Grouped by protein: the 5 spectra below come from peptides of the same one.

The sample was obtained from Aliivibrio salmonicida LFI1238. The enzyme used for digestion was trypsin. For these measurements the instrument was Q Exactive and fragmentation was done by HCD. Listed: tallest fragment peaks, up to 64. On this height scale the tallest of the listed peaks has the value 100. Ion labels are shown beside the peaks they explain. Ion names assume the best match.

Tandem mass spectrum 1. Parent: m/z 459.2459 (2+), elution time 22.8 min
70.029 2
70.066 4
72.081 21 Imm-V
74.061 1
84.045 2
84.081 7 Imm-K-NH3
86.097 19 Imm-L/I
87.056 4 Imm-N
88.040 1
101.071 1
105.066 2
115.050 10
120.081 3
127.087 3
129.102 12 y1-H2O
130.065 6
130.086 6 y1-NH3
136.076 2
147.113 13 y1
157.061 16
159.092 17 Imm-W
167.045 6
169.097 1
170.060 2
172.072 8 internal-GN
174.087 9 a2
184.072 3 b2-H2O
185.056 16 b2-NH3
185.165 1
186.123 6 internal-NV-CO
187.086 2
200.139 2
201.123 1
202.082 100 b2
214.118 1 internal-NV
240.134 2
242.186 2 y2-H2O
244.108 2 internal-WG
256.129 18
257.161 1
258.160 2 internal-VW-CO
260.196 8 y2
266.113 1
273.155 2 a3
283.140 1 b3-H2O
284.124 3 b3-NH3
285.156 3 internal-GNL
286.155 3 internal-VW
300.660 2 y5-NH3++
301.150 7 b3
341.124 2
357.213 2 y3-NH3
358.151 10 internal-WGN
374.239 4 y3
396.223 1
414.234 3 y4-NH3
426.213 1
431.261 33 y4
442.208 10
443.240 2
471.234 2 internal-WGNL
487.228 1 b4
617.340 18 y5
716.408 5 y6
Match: SNVWGNLK
Chance of being right: 99%

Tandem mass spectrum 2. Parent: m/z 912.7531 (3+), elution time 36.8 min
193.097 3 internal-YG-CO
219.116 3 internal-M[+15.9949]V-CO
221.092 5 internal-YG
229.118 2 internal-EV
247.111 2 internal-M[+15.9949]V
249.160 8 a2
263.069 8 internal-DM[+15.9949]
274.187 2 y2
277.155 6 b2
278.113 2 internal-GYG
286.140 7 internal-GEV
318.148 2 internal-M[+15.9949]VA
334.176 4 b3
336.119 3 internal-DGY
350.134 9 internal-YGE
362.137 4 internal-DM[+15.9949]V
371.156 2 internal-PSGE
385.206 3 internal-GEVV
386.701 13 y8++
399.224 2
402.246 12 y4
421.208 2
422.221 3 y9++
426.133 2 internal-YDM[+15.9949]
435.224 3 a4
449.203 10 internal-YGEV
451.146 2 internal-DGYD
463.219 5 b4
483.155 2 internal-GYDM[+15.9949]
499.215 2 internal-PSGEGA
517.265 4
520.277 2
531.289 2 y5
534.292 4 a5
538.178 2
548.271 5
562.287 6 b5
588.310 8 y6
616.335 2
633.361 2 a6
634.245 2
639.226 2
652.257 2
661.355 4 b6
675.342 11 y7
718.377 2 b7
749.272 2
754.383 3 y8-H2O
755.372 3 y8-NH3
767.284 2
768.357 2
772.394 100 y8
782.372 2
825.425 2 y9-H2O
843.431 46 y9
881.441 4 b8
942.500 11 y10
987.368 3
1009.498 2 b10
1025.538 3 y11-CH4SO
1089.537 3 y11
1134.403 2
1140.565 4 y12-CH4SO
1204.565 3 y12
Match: IYGEVVGYGATSDGYDM[+15.9949]VAPSGEGAVR
Chance of being right: 99%

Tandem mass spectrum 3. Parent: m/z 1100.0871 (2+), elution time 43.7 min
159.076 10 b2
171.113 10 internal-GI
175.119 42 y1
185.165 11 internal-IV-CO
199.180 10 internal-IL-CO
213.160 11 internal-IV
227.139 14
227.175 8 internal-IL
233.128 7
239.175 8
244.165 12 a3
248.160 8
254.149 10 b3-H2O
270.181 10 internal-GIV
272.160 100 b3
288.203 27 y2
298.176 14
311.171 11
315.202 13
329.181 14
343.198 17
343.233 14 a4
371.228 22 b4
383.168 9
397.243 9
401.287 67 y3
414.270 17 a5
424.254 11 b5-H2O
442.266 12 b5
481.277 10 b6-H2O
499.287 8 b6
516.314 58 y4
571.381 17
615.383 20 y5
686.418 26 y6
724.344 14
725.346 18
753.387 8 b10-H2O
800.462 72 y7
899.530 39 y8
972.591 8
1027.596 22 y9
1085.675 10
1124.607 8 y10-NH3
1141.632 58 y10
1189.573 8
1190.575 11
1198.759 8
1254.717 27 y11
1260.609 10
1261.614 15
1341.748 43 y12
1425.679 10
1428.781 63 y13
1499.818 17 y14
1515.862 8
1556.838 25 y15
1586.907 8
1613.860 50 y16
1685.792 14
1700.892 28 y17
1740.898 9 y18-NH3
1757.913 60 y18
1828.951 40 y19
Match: TGIVAGSGGASSLNQVNAVDILR
Chance of being right: 99%

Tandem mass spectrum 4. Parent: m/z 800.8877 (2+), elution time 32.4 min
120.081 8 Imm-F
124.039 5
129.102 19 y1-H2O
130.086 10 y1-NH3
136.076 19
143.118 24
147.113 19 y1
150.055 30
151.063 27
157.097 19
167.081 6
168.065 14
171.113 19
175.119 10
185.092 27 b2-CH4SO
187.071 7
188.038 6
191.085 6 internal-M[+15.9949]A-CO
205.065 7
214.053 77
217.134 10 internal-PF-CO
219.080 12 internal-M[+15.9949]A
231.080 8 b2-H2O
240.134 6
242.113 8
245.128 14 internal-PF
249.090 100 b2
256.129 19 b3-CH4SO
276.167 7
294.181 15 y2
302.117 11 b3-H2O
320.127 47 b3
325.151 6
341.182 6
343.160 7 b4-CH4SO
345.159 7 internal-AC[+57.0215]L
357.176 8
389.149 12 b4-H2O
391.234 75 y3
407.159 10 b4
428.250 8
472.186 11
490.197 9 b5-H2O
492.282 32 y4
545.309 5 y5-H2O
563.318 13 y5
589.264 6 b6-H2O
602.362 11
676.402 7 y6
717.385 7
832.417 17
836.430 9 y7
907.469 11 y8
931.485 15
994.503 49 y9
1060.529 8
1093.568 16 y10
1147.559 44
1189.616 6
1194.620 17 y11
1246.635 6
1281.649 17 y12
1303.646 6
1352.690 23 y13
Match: TM[+15.9949]ASTVSAC[+57.0215]LATPFK
Chance of being right: 99%

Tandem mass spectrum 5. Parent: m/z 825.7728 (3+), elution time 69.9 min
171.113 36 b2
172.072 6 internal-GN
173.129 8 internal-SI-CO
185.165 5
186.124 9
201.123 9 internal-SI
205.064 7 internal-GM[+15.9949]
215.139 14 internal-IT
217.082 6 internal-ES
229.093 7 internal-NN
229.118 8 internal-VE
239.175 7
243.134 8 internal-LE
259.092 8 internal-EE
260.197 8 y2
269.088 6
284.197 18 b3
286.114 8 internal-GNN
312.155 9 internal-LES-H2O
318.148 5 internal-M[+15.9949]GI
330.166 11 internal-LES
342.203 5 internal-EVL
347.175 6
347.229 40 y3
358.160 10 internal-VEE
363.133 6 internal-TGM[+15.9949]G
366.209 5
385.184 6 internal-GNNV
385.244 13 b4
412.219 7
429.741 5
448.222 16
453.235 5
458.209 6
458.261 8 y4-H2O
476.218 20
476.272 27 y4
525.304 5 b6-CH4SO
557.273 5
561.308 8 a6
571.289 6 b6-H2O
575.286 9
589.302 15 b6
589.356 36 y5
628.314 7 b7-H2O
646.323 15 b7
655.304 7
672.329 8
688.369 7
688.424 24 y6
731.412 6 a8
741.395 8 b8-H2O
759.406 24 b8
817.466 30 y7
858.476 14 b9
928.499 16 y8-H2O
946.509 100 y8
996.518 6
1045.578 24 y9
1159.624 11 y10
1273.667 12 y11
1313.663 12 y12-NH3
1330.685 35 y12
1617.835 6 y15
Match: AVITGM[+15.9949]GIVSSIGNNVEEVLESLK
Chance of being right: 99%

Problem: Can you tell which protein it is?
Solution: 3-oxoacyl-[acyl-carrier-protein] synthase 1 (fabB, B6EIW2).

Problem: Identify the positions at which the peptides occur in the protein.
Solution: AVITGMGIVSSIGNNVEEVLESLK (4-27), SNVWGNLK (46-53), TGIVAGSGGASSLNQVNAVDILR (98-120), TMASTVSACLATPFK (135-149), IYGEVVGYGATSDGYDMVAPSGEGAVR (251-277).

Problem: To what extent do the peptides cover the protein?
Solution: Sequence coverage: 97/403 residues, 24%.